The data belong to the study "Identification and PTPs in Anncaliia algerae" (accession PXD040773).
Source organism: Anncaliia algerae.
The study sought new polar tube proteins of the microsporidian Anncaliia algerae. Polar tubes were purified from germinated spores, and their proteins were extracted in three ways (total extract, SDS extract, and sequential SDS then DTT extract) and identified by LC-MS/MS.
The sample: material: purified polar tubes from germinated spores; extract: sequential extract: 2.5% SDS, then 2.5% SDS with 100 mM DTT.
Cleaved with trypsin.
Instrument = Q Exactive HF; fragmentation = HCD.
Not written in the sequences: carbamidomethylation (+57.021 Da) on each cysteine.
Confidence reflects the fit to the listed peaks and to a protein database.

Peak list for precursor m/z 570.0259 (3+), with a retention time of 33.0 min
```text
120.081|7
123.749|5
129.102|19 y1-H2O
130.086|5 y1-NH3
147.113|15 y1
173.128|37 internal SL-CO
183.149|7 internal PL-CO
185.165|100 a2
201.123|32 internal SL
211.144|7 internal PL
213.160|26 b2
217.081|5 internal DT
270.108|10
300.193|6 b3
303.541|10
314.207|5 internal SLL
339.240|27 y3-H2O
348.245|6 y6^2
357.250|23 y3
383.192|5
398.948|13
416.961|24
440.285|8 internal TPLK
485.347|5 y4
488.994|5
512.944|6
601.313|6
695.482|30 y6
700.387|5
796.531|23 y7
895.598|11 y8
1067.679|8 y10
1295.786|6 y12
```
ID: LVSLLDTAVTPLKPIK (confidence 0.99)
Modified residues: none; Theoretical neutral mass: 1707.0546 Da; Matched intensity: 81%; Backbone bonds with an ion: 10 of 15; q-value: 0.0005; Protein: RRM Nup35-type domain-containing protein (H312_03646, A0A059EW73); Order taken from the database: L1-V2, L5-D6, T7-A8, P11-L12, P14-I15